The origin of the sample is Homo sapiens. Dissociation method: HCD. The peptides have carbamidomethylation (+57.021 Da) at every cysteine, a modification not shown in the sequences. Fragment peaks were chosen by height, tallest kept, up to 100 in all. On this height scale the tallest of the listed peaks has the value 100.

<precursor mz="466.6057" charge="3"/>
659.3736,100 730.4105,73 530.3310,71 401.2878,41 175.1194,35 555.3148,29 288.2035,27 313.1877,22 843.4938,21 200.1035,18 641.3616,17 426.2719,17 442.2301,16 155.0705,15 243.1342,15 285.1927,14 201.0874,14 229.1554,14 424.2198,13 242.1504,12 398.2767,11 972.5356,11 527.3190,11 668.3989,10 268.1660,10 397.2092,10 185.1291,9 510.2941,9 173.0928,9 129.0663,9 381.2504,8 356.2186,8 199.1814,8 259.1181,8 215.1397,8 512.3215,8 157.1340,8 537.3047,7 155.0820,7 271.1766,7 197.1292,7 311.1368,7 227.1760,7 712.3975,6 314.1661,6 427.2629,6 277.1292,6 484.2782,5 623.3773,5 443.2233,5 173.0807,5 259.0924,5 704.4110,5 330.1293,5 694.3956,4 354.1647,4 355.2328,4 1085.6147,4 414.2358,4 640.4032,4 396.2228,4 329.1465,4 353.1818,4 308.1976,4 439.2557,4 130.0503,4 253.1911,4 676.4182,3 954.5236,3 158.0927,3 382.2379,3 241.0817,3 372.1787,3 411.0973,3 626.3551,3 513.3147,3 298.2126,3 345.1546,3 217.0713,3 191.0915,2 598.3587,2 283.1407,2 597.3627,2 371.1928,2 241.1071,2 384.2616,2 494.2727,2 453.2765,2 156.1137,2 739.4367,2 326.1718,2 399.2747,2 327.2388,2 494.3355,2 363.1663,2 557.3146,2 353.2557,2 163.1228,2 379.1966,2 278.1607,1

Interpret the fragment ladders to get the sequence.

For the precursor at m/z 466.6057 in charge state 3+, the neutral mass is 1396.795 Da.

For the y series, read from the C-terminus and start from water plus a proton (19.018):
y1 175.1194: +156.1016 = R
y2 288.2035: +113.0841 = L/I
y3 401.2878: +113.0843 = L/I
y4 530.3310: +129.0432 = E
y5 659.3736: +129.0426 = E
y6 730.4105: +71.0369 = A
y7 843.4938: +113.0833 = L/I
y8 972.5356: +129.0418 = E
y9 1085.6147: +113.0791 = L/I
Remainder from the last y ion to MH+: 312.19 = possibly R + R

b ladder from the N-terminus, baseline proton = 1.007:
b? 129.0663: +128.0590 = possibly Q, or A + G (order not shown)
b? 200.1035: +71.0372 = A
b? 313.1877: +113.0842 = L/I
b? 426.2719: +113.0842 = L/I
b? 555.3148: +129.0429 = E
b? 668.3989: +113.0841 = L/I
b? 739.4367: +71.0378 = A

From these steps alone: [gap 128.0590]ALLELAEELLR. L is written for L/I.

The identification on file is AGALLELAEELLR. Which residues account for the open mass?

Gap 128.0590 -> AG (128.059)
Calculated mass 1396.793 Da; observed 1396.795 Da.

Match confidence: 99%
Matched peaks:
b2	129.07
AL-28 internal	157.13
y1-17	158.09
AE-28 internal	173.09
y1	175.12
AL internal	185.13
LL-28 internal	199.18
b3	200.10
AE internal	201.09
LE-28 internal	215.14
LL internal	227.18
EE-18 internal	241.08
GAL internal	242.15
LE internal	243.13
EE internal	259.09
y2-17	271.18
a4	285.19
y2	288.20
ALL internal	298.21
b4	313.19
AEE internal	330.13
EEL-18 internal	354.16
GALL internal	355.23
LLE internal	356.22
EEL internal	372.18
y3-17	384.26
a5	398.28
y3	401.29
b5	426.27
y4-18	512.32
a6	527.32
y4	530.33
b6-18	537.30
b6	555.31
a7	640.40
y5-18	641.36
y5	659.37
b7	668.40
y6-18	712.40
y6	730.41
b8	739.44
y7	843.49
y8-18	954.52
y8	972.54
y9	1085.61